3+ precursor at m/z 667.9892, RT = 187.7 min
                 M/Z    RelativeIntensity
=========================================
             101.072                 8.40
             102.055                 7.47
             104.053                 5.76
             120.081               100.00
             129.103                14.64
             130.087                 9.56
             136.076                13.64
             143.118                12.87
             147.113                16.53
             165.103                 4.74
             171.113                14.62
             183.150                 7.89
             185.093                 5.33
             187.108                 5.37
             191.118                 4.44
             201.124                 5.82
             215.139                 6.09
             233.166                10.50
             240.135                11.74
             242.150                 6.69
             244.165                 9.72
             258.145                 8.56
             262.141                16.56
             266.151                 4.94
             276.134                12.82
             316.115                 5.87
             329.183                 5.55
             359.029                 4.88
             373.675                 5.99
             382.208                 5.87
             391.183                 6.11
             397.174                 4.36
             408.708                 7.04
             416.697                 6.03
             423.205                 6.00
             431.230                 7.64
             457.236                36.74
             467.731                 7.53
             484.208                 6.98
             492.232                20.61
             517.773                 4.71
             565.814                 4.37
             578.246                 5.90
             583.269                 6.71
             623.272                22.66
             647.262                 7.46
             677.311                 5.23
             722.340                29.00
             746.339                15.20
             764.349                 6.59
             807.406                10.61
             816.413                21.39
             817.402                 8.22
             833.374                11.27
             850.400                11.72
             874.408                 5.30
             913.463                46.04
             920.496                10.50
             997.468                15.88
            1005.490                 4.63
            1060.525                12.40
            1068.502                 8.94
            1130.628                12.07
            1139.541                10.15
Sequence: VAEDYVSVAAFQVMTEDK
Est. probability: 99%
Molecular formula: C88H136N20O31S
Calculated mass: 2000.9401 Da
Bonds covered: 14 of 17
Protein match: Ras-related protein Rab-24 (RAB24, Q969Q5)
Observed mass: 2000.946 Da
Fragment ions:
imm. Q 101.072
imm. E 102.055
imm. M 104.053
imm. F 120.081
y(1)-H2O 129.103
y(1)-NH3 130.087
imm. Y 136.076
a(2) 143.118
y(1) 147.113
b(2) 171.113
int(VS) 187.108
int(SVA-H2O) 240.135
int(VAA) 242.150
int(SVA) 258.145
y(2) 262.141
int(FQ) 276.134
int(AED) 316.115
int(SVAA) 329.183
y(3) 391.183
b(4)-H2O 397.174
y(7)-H2O++ 416.697
y(4) 492.232
b(5) 578.246
y(5) 623.272
b(6) 677.311
y(6) 722.340
b(7)-H2O 746.339
b(7) 764.349
y(7)-NH3 833.374
y(7) 850.400
y(8) 997.468
b(10) 1005.490
y(9) 1068.502
y(10) 1139.541

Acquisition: Species sampled: Homo sapiens. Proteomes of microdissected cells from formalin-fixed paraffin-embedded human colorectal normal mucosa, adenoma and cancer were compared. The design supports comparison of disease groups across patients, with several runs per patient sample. Experimental condition: material: colorectal tissue, microdissected cells (FFPE); clinical group: adenoma. The protease here was trypsin. Fragmentation: HCD.